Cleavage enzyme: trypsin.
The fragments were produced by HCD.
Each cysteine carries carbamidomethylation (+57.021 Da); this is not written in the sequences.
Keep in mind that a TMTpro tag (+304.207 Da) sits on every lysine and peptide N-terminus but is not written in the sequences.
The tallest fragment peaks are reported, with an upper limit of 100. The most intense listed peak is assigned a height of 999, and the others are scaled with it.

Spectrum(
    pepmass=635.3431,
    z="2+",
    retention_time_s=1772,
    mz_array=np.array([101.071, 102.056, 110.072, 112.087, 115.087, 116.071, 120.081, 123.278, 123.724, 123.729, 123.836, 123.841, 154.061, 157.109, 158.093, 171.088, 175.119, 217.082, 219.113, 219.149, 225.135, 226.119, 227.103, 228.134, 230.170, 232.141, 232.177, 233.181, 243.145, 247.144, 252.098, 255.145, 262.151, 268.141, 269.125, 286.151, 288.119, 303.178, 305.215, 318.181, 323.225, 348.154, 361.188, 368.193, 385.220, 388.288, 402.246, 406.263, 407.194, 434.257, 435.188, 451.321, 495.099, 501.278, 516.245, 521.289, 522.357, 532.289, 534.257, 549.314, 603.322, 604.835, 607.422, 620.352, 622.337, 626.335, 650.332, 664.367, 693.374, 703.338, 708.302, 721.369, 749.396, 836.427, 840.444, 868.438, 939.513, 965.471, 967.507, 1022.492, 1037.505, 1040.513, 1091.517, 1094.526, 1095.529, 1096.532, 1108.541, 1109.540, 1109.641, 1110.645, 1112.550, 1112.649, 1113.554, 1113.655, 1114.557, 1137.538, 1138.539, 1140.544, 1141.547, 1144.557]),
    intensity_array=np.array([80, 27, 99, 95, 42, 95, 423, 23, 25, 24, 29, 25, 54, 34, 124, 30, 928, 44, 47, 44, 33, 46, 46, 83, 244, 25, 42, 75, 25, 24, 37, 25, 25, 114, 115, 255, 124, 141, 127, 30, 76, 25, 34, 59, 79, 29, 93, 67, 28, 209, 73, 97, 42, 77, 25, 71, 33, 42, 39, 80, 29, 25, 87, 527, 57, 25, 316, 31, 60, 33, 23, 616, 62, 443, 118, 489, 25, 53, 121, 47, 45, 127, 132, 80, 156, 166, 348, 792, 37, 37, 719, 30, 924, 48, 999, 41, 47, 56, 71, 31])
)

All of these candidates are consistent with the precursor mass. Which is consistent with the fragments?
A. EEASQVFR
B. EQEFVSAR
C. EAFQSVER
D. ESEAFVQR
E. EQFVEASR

Which one? D, ESEAFVQR. Matched b and y ion counts: 5 for A, 3 for B, 3 for C, 13 for D and 4 for E.

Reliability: 0.99
Peak annotations: y1 175.119, y2 303.178, y3 402.246, y4 549.314, y5 620.352, y6 749.396, y7 836.427, b1 434.257, b2 521.289, b3 650.332, b4 721.369, b5 868.438, b6 967.507, y1-H2O 157.109, y1-NH3 158.093, y2-NH3 286.151, y3-NH3 385.220, y4-NH3 532.289, y5-NH3 603.322, a1 406.263, a3 622.337, a4 693.374, a5 840.444, a6 939.513, prec-H2O++ 626.335, internal-SEA 288.119, internal-AFV 318.181, internal-EAF 348.154, internal-SEAF 435.188, Q immonium 101.071, E immonium 102.056, R-NH3 immonium 112.087, F immonium 120.081, intact tag 305.215